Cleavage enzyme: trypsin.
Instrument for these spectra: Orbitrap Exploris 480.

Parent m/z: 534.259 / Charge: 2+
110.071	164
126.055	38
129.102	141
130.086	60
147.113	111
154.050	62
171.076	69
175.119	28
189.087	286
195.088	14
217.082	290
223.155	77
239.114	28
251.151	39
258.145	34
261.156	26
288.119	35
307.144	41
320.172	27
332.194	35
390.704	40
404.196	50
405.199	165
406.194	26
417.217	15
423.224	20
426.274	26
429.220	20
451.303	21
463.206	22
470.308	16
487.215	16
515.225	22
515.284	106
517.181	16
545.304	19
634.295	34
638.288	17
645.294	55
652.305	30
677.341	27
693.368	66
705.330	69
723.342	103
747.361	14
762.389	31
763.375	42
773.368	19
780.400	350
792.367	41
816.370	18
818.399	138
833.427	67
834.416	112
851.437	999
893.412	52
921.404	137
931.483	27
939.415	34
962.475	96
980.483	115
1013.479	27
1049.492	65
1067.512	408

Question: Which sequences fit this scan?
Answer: SEASNRFEK
ID confidence: confident, 99%

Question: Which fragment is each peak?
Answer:
851.44,y7
1067.51,p
780.40,y6
217.08,b2
189.09,a2
129.10,y1-H2O
921.40,b8
980.48,y8
834.42,y7-NH3
147.11,y1
962.48,y8-H2O
833.43,y7-H2O
693.37,y5
130.09,y1-NH3
645.29,b6
893.41,a8
763.38,y6-NH3
792.37,b7
390.70,y6++
288.12,b3
258.15,y2-H2O
762.39,y6-H2O
406.19,y3-NH3
423.22,y3
429.22,internal ASNR
417.22,y7-H2O++

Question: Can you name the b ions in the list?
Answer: b2, b3, b6, b7 and b8.

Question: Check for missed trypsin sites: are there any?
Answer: The count is 1, after R6.

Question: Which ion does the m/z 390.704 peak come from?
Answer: The peak at m/z 390.704 comes from y6++, that is, the last 6 residues (SNRFEK), charge 2+.

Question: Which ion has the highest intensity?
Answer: Peak m/z 851.437 -> y7: the last 7 residues (ASNRFEK), charge 1+.